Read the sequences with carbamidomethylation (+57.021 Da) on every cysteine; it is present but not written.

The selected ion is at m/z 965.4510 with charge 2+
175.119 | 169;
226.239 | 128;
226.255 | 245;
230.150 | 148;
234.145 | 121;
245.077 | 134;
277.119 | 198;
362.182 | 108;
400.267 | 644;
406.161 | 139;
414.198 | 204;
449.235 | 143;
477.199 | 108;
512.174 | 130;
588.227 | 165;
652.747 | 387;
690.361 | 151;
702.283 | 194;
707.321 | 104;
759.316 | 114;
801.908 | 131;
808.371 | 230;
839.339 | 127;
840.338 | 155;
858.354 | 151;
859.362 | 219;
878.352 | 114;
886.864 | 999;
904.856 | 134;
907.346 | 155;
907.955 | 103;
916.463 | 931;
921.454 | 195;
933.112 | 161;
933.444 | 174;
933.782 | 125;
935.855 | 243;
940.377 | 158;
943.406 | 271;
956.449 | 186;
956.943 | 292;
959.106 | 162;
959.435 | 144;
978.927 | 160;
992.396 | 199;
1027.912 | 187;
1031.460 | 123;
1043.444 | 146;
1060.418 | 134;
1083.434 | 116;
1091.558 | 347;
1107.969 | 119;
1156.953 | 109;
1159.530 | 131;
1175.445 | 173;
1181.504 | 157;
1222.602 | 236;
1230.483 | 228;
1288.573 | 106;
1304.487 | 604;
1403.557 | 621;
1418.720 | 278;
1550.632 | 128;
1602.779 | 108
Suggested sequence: TKDS[Phospho]PVMGLLTEENTSK [98%]
Elemental formula: C77H133N20O33PS
Calculated mass: 1928.8802 Da
Precursor mass error: +3.7 ppm
Share of listed intensity explained: 28%
Backbone bonds with an ion: 9 of 16
Observed mass: 1928.887 Da
Peaks accounted for:
175.119 | 169 none;
226.239 | 128 none;
226.255 | 245 none;
230.150 | 148 b2;
234.145 | 121 y2;
245.077 | 134 none;
277.119 | 198 none;
362.182 | 108 none;
400.267 | 644 none;
406.161 | 139 none;
414.198 | 204 b4-H3PO4;
449.235 | 143 y4;
477.199 | 108 none;
512.174 | 130 b4;
588.227 | 165 none;
652.747 | 387 none;
690.361 | 151 none;
702.283 | 194 none;
707.321 | 104 y6;
759.316 | 114 none;
801.908 | 131 none;
808.371 | 230 y7;
839.339 | 127 b7;
840.338 | 155 none;
858.354 | 151 none;
859.362 | 219 none;
878.352 | 114 b8-H2O;
886.864 | 999 none;
904.856 | 134 none;
907.346 | 155 none;
907.955 | 103 none;
916.463 | 931 prec-H3PO4(2+);
921.454 | 195 y8;
933.112 | 161 none;
933.444 | 174 none;
933.782 | 125 none;
935.855 | 243 none;
940.377 | 158 none;
943.406 | 271 none;
956.449 | 186 prec-H2O(2+);
956.943 | 292 prec-NH3(2+);
959.106 | 162 none;
959.435 | 144 none;
978.927 | 160 none;
992.396 | 199 none;
1027.912 | 187 none;
1031.460 | 123 none;
1043.444 | 146 none;
1060.418 | 134 none;
1083.434 | 116 none;
1091.558 | 347 y10;
1107.969 | 119 none;
1156.953 | 109 none;
1159.530 | 131 none;
1175.445 | 173 none;
1181.504 | 157 none;
1222.602 | 236 y11;
1230.483 | 228 none;
1288.573 | 106 none;
1304.487 | 604 none;
1403.557 | 621 none;
1418.720 | 278 y13;
1550.632 | 128 none;
1602.779 | 108 y15-H3PO4

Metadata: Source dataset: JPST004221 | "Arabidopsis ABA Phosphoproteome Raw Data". Taxonomy: Arabidopsis thaliana. Sample details: strain: Col-0; genotype: wild type; material: root; treatment: abscisic acid (ABA); dose: 50 µM; time: 0 min; extract: phosphopeptide enrichment (HAMMOC). Digestion of the proteins employed trypsin. Data were collected with HCD fragmentation on Q Exactive.